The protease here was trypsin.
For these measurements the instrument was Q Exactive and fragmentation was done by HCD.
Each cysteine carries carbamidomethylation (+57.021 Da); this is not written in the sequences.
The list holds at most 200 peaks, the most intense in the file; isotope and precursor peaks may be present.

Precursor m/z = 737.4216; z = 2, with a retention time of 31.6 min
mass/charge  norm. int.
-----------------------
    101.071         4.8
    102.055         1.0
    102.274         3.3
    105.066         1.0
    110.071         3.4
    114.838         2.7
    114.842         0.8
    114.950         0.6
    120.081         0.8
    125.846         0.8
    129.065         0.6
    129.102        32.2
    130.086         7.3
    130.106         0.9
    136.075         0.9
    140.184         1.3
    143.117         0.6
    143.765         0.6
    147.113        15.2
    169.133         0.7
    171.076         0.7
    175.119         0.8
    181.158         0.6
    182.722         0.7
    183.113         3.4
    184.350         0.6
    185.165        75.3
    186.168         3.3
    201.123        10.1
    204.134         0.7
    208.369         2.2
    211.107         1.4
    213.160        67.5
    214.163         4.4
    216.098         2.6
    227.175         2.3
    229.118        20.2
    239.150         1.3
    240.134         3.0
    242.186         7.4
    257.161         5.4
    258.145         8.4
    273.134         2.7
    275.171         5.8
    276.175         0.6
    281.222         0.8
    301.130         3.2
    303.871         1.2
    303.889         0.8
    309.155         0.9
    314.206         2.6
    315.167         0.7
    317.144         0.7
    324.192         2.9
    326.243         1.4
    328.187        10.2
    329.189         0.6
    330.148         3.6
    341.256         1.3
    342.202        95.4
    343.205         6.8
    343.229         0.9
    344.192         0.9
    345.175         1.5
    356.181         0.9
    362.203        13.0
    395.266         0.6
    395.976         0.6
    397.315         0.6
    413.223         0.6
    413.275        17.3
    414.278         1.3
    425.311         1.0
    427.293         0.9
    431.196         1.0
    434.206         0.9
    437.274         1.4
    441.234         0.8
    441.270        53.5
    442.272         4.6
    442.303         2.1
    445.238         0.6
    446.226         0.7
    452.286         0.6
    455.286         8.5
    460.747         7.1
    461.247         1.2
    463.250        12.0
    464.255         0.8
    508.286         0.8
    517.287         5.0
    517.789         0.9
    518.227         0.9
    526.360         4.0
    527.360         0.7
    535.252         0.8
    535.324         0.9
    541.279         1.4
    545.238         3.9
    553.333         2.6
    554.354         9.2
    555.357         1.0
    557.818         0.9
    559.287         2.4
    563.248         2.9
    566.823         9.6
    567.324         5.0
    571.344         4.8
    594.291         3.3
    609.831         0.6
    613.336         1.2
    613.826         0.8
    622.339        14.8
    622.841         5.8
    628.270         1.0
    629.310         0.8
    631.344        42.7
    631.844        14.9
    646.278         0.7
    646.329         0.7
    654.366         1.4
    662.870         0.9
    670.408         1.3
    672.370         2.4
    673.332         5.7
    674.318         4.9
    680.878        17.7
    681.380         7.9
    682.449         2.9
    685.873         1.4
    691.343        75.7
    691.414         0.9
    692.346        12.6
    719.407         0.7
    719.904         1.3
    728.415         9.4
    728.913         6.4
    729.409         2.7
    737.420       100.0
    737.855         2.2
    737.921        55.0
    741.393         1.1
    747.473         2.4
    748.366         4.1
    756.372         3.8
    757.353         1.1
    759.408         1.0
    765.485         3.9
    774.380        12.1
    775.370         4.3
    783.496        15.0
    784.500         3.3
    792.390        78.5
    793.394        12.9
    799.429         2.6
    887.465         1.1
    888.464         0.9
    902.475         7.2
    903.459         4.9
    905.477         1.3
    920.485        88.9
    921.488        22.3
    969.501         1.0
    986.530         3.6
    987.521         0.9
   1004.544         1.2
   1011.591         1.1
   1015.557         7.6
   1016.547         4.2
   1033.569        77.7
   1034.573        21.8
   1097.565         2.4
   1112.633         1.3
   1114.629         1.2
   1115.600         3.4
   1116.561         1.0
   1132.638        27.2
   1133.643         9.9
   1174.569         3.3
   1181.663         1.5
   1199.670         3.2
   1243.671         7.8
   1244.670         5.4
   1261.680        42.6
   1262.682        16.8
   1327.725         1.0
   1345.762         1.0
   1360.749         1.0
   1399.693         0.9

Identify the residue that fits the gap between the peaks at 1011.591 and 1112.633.
The separation is 101.042, consistent with threonine (T) at residue mass 101.048.

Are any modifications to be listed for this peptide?
Nope.

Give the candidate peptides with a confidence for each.
1) LVEVIKTPMTSQK (prob. 99%)

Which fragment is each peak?
147.113 -> y1, 275.171 -> y2, 362.203 -> y3, 463.250 -> y4, 594.291 -> y5, 691.343 -> y6, 792.390 -> y7, 920.485 -> y8, 460.747 -> y8 2+, 1033.569 -> y9, 517.287 -> y9 2+, 1132.638 -> y10, 566.823 -> y10 2+, 1261.680 -> y11, 631.344 -> y11 2+, 1360.749 -> y12, 680.878 -> y12 2+, 213.160 -> b2, 342.202 -> b3, 441.270 -> b4, 554.354 -> b5, 682.449 -> b6, 783.496 -> b7, 1011.591 -> b9, 1112.633 -> b10, 1199.670 -> b11, 1327.725 -> b12, 129.102 -> y1-H2O, 130.086 -> y1-NH3, 257.161 -> y2-H2O, 258.145 -> y2-NH3, 344.192 -> y3-H2O, 345.175 -> y3-NH3, 445.238 -> y4-H2O, 446.226 -> y4-NH3, 673.332 -> y6-H2O, 674.318 -> y6-NH3, 774.380 -> y7-H2O, 775.370 -> y7-NH3, 902.475 -> y8-H2O, 903.459 -> y8-NH3, 1015.557 -> y9-H2O, 1016.547 -> y9-NH3, 508.286 -> y9-H2O 2+, 1114.629 -> y10-H2O, 557.818 -> y10-H2O 2+, 1243.671 -> y11-H2O, 622.339 -> y11-H2O 2+, 672.370 -> y12-NH3 2+, 324.192 -> b3-H2O, 765.485 -> b7-H2O, 1181.663 -> b11-H2O, 185.165 -> a2, 314.206 -> a3, 413.275 -> a4, 526.360 -> a5, 728.415 -> parent-H2O 2+, 737.420 -> parent 2+, 201.123 -> int. VE-CO, 211.107 -> int. VE-H2O, 216.098 -> int. SQ, 229.118 -> int. VE, 242.186 -> int. IK, 317.144 -> int. TSQ, 328.187 -> int. VEV, 330.148 -> int. TPM, 341.256 -> int. VIK, 431.196 -> int. TPMT, 442.303 -> int. VIKT, 545.238 -> int. PMTSQ, 101.071 -> imm. Q, 102.055 -> imm. E, 130.106 -> y1-H2O iso1, 186.168 -> a2 iso1, 214.163 -> b2 iso1, 276.175 -> y2 iso1, 329.189 -> int. VEV iso1, 343.205 -> b3 iso1, 414.278 -> a4 iso1, 442.272 -> b4 iso1, 461.247 -> y8 2+ iso1, 464.255 -> y4 iso1, 517.789 -> y9 2+ iso1, 527.360 -> a5 iso1, 555.357 -> b5 iso1, 567.324 -> y10 2+ iso1, 622.841 -> y11-H2O 2+ iso1, 631.844 -> y11 2+ iso1, 681.380 -> y12 2+ iso1, 692.346 -> y6 iso1, 728.913 -> parent-H2O 2+ iso1, 729.409 -> parent-H2O 2+ iso2, 737.921 -> parent 2+ iso1, 784.500 -> b7 iso1, 793.394 -> y7 iso1, 921.488 -> y8 iso1, 1034.573 -> y9 iso1, 1133.643 -> y10 iso1, 1244.670 -> y11-H2O iso1, 1262.682 -> y11 iso1

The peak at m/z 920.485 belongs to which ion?
The peak at m/z 920.485 is y8: the last 8 residues (KTPMTSQK), charge 1+.

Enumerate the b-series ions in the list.
b2, b3, b4, b5, b6, b7, b9, b10, b11 and b12.